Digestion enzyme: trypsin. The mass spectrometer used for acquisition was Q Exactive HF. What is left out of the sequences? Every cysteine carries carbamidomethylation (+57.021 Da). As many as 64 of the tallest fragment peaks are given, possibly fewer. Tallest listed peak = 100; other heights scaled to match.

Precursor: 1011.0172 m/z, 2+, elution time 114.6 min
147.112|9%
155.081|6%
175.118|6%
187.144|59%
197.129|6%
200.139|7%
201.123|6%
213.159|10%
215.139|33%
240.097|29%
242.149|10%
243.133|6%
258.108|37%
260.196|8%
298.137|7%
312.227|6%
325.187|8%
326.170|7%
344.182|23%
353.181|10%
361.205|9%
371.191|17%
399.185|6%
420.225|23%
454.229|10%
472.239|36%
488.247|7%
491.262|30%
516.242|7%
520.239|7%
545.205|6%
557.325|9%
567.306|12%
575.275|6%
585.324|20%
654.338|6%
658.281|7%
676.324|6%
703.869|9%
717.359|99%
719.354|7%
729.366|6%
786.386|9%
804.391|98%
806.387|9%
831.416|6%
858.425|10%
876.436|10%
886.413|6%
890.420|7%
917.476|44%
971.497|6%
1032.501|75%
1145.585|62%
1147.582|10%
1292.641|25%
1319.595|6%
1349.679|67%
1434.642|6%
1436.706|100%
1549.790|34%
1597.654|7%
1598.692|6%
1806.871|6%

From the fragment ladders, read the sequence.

Charge 2+ and m/z 1011.0172 put the neutral mass of the precursor at 2020.020 Da.

Reading from the C-terminal end, the y series starts at water plus a proton (19.018):
y1 147.112: +128.094 = K
y2 260.196: +113.084 = L/I
y3 420.225: +160.029 = C(+57.02)
y4 491.262: +71.037 = A
y6 717.359: +226.097 = a gap that could be E + P
y7 804.391: +87.032 = S
y8 917.476: +113.085 = L/I
y9 1032.501: +115.025 = D
y10 1145.585: +113.084 = L/I
y11 1292.641: +147.056 = F
y12 1349.679: +57.038 = G
y13 1436.706: +87.027 = S
y14 1549.790: +113.084 = L/I
y16 1806.871: +257.081 = a gap that could be C(+57.02) + P
How far from the last y ion to MH+? 214.16 = unidentified residues

b ladder (N-terminus first), start = proton (1.007):
b2 215.139: +214.132 = a gap that could be L/I + T
b3 344.182: +129.043 = E
b4 472.239: +128.057 = Q
b5 585.324: +113.085 = L/I
b ion 876.436: +291.112 = a gap that could be Q + Y

Result: [214.132 Da]EQLSGFLDLS[226.097 Da]ACLK, incomplete where a mass is shown. Leu and Ile weigh the same, so both are written L.

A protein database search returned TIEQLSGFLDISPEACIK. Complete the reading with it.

Gap 214.132 -> TI (214.132)
Gap 226.097 -> PE (226.095)
The peptide's calculated mass is 2020.019 Da.

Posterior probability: 99%
Explained peaks: y1 = 147.112 | y2 = 260.196 | y3 = 420.225 | y4 = 491.262 | y6 = 717.359 | y7 = 804.391 | y8 = 917.476 | y9 = 1032.501 | y10 = 1145.585 | y11 = 1292.641 | y12 = 1349.679 | y13 = 1436.706 | y14 = 1549.790 | y16 = 1806.871 | b2 = 215.139 | b3 = 344.182 | b4 = 472.239 | b5 = 585.324 | b8 = 876.436 | y7-18 = 786.386 | b2-18 = 197.129 | b3-18 = 326.170 | b4-18 = 454.229 | b5-18 = 567.306 | b6-18 = 654.338 | b8-18 = 858.425 | a2 = 187.144 | a5 = 557.325 | internal LS = 201.123 | internal EQ-18 = 240.097 | internal QL = 242.149 | internal IE = 243.133 | internal EQ = 258.108 | internal PEA = 298.137 | internal IEQ-18 = 353.181 | internal IEQ = 371.191